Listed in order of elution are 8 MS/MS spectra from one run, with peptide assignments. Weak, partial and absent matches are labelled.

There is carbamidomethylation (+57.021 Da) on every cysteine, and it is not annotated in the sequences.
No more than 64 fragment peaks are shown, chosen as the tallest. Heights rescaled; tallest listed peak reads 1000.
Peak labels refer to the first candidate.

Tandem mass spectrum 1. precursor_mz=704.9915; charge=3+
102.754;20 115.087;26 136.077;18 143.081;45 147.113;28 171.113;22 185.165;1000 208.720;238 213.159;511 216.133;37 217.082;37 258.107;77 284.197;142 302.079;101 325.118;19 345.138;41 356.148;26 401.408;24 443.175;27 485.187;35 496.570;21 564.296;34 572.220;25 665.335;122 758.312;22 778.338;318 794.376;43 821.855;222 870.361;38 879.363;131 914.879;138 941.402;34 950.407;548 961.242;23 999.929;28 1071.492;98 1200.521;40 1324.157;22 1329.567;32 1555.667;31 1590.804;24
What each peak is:
y1: 147.113
y4: 564.296
y5: 665.335
y6: 794.376
y8: 1071.492
y9: 1200.521
y10: 1329.567
y12: 1555.667
y12^2: 778.338
y13^2: 821.855
y14^2: 879.363
y15^2: 914.879
y16^2: 950.407
y17^2: 999.929
b2: 213.159
b3: 284.197
y14-H2O^2: 870.361
y16-H2O^2: 941.402
a2: 185.165
internal AA-CO: 115.087
internal AA: 143.081
internal VA: 171.113
internal AAD: 258.107
internal AADS: 345.138
internal SPEE: 443.175
internal PEEE: 485.187
immonium Y: 136.077
Sequences that fit:
#1 LVAADSPEEENYETCTRK isolated at M+1 (99%)
Modified residues: only the fixed ones
Precursor neutral mass: 2111.953 Da (M+1 peak)

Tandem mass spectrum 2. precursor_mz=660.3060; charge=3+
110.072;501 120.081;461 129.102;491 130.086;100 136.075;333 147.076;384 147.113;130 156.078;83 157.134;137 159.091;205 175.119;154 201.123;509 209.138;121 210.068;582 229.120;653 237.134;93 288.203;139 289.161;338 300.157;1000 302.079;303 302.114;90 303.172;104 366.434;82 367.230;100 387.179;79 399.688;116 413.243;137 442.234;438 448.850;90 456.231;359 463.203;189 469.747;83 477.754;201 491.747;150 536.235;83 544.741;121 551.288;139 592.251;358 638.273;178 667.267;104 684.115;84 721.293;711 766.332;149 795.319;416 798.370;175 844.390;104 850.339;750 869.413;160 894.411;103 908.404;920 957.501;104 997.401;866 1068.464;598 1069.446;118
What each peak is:
y1: 175.119
y2: 303.172
y3: 463.203
y4: 592.251
y5: 721.293
y6: 850.339
y7: 997.401
b6: 798.370
b6^2: 399.688
b7^2: 456.231
b8^2: 491.747
immonium F: 120.081
Sequences that fit:
#1 [Carbamyl]-DRKPEEIAFEEECQR (40%)
Precursor neutral mass: 1977.896 Da

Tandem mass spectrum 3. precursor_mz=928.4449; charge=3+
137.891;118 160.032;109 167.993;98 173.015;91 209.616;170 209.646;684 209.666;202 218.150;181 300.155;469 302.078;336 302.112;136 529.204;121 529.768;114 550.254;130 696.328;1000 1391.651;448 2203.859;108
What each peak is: none made
Sequences that fit: not identified
Precursor neutral mass: 2782.313 Da

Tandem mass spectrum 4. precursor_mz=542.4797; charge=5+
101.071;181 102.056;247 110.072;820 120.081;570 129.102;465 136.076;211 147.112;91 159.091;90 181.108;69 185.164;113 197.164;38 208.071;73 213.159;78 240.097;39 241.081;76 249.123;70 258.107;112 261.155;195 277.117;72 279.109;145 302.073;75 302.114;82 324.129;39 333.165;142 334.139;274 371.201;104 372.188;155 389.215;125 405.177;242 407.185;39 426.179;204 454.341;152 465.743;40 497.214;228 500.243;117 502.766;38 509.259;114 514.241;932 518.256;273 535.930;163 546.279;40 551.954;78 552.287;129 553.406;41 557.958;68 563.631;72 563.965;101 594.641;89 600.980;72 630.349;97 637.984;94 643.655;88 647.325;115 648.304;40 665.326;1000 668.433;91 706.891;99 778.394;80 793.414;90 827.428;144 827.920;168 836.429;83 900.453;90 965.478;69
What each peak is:
y1: 147.112
y2: 261.155
y3: 389.215
y4: 518.256
y5: 665.326
y5^2: 333.165
y6: 778.394
b4: 454.341
b5: 553.406
b6: 668.433
b15^2: 836.429
b15^3: 557.958
b16^2: 900.453
b17^3: 643.655
y1-H2O: 129.102
y3-H2O: 371.201
y3-NH3: 372.188
y4-H2O: 500.243
y5-H2O: 647.325
y5-NH3: 648.304
y8-H2O^2: 509.259
b15-H2O^2: 827.428
b15-NH3^2: 827.920
internal VL-CO: 185.164
internal VL: 213.159
internal QE-H2O: 240.097
internal FE-CO: 249.123
internal QE: 258.107
internal FE: 277.117
internal DW: 302.114
internal FEQ: 405.177
immonium Q: 101.071
immonium E: 102.056
immonium H: 110.072
immonium F: 120.081
immonium W: 159.091
Sequences that fit:
#1 KVLIVDWDVHHGNGTQEIFEQNK isolated at M+2 (95%)
Modified residues: none
Precursor neutral mass: 2707.362 Da (M+2 peak)

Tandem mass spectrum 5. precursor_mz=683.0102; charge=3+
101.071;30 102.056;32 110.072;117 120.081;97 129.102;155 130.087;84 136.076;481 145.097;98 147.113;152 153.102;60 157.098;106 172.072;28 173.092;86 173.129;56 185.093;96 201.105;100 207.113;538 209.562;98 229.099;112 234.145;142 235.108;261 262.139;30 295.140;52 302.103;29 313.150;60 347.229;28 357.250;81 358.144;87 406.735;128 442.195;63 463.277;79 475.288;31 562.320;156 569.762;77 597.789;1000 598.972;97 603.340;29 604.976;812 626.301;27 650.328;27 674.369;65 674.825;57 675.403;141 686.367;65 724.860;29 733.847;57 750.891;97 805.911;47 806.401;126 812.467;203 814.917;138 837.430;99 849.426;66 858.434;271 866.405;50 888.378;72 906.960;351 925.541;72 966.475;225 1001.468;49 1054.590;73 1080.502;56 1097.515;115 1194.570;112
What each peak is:
y1: 147.113
y2: 234.145
y3: 347.229
y4: 475.288
y5: 562.320
y6: 675.403
y7: 812.467
y7^2: 406.735
y8: 925.541
y8^2: 463.277
y9: 1054.590
y11^2: 686.367
y12^2: 750.891
y13^2: 814.917
y14^2: 858.434
y15^2: 906.960
y15^3: 604.976
b2: 235.108
y1-H2O: 129.102
y1-NH3: 130.087
y13-H2O^2: 805.911
y13-NH3^2: 806.401
y14-H2O^2: 849.426
a2: 207.113
internal PS-CO: 157.098
internal PS: 185.093
internal PSQ-H2O: 295.140
internal PSQ: 313.150
internal PSQE: 442.195
immonium Q: 101.071
immonium E: 102.056
immonium H: 110.072
immonium Y: 136.076
Sequences that fit:
#1 YAPSQEW[Dioxidation]VEIHLSQLSK (90%)
Modified residues: dioxidation on W7
Precursor neutral mass: 2046.009 Da

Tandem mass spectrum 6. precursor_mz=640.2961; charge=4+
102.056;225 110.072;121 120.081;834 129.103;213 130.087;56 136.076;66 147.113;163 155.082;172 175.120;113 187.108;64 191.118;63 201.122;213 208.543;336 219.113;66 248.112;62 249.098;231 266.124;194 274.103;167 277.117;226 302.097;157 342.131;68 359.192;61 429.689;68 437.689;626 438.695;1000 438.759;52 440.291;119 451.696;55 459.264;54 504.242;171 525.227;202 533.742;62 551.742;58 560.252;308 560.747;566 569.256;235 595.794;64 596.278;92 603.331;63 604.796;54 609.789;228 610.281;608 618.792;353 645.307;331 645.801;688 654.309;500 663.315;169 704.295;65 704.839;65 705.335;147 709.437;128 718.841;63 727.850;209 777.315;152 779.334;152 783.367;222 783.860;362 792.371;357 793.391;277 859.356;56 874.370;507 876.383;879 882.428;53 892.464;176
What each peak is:
y1: 147.113
y4: 504.242
y6: 779.334
y7: 876.383
y7^2: 438.695
b2: 266.124
b10^2: 533.742
b11^2: 569.256
b12^2: 618.792
b13^2: 654.309
b14^2: 727.850
b15^2: 792.371
y1-H2O: 129.103
y1-NH3: 130.087
y5-H2O: 704.295
y7-NH3: 859.356
y7-H2O^2: 429.689
b2-H2O: 248.112
b2-NH3: 249.098
b9-NH3^2: 451.696
b10-NH3^2: 525.227
b11-H2O^2: 560.252
b11-NH3^2: 560.747
b12-H2O^2: 609.789
b12-NH3^2: 610.281
b13-H2O^2: 645.307
b13-NH3^2: 645.801
b14-H2O^2: 718.841
b15-H2O^2: 783.367
b15-NH3^2: 783.860
internal PG: 155.082
internal FA-CO: 191.118
internal FA: 219.113
internal FE: 277.117
immonium E: 102.056
immonium H: 110.072
immonium F: 120.081
Sequences that fit:
#1 QHTGGEATHFAVAFEVPGW[Dioxidation]NNEK (85%)
Modified residues: dioxidation on W19
Precursor neutral mass: 2557.155 Da

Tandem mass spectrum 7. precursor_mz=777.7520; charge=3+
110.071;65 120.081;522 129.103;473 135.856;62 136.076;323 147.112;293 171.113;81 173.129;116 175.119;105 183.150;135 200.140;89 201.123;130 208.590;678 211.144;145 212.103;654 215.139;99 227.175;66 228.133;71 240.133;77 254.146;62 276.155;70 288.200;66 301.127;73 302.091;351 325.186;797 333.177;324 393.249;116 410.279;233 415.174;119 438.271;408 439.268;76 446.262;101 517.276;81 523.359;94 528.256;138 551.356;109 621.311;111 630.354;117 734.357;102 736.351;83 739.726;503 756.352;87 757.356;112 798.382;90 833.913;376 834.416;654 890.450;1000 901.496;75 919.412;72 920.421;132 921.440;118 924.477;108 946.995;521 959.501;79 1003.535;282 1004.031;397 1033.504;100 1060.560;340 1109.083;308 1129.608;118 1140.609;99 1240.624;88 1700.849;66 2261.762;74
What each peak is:
y1: 147.112
y2: 276.155
y3: 333.177
y4: 446.262
y13^2: 798.382
y14^2: 833.913
y15^2: 890.450
y16^2: 946.995
y17^2: 1003.535
y18^2: 1060.560
y19^2: 1109.083
y19^3: 739.726
b2: 211.144
b3: 325.186
b4: 438.271
b5: 551.356
y1-H2O: 129.103
b10-H2O: 1140.609
a2: 183.150
a4: 410.279
a5: 523.359
internal LG: 171.113
internal NL-CO: 200.140
internal PN: 212.103
internal LI: 227.175
internal NL: 228.133
immonium Y: 136.076
y14^2 13C: 834.416
y17^2 13C: 1004.031
Sequences that fit:
#1 IPNLILAEYMNRDEVLLGEK isolated at M+1 (99%)
Modified residues: none
Precursor neutral mass: 2330.234 Da (M+1 peak)

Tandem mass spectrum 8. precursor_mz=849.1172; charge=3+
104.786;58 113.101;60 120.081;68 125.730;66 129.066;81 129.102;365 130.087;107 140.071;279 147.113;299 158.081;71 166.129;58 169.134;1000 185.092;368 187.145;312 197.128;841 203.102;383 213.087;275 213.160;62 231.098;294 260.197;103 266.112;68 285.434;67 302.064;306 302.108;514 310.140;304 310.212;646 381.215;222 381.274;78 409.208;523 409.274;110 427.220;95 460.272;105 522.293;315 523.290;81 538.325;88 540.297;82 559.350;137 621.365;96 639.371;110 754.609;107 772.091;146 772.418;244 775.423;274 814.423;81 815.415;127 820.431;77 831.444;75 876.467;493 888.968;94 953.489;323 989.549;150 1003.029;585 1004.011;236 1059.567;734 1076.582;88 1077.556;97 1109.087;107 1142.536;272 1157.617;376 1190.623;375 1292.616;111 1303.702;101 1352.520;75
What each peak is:
y1: 147.113
y2: 260.197
y4: 460.272
y5: 559.350
y7: 775.423
y8: 876.467
y9: 989.549
y10: 1076.582
y11: 1190.623
y12: 1303.702
y15^2: 831.444
y16^2: 888.968
y17^2: 953.489
y18^2: 1003.029
y19^2: 1059.567
y20^2: 1109.087
y21^2: 1157.617
b2: 231.098
b4: 427.220
b5: 540.297
b6: 639.371
y1-H2O: 129.102
y1-NH3: 130.087
y14-NH3^2: 772.418
b2-H2O: 213.087
b3-H2O: 310.140
b4-H2O: 409.208
b5-H2O: 522.293
b6-H2O: 621.365
a2: 203.102
internal PV-CO: 169.134
internal PV: 197.128
internal VL: 213.160
internal PVL: 310.212
internal PVLVE: 538.325
Sequences that fit:
#1 ETPVLVEDTEKINSLTSEVEALK isolated at M+1 (99%)
Modified residues: none
Precursor neutral mass: 2544.330 Da (M+1 peak)

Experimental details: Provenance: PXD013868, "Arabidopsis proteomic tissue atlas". The analysed material came from Arabidopsis thaliana. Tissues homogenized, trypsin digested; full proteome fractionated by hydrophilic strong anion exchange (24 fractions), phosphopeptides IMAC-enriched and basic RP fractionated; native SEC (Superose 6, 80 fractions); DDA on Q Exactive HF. Conditions of this sample: strain: Columbia-0; genotype: wild type. Proteolytic enzyme: trypsin. Measured on Q Exactive HF (HCD).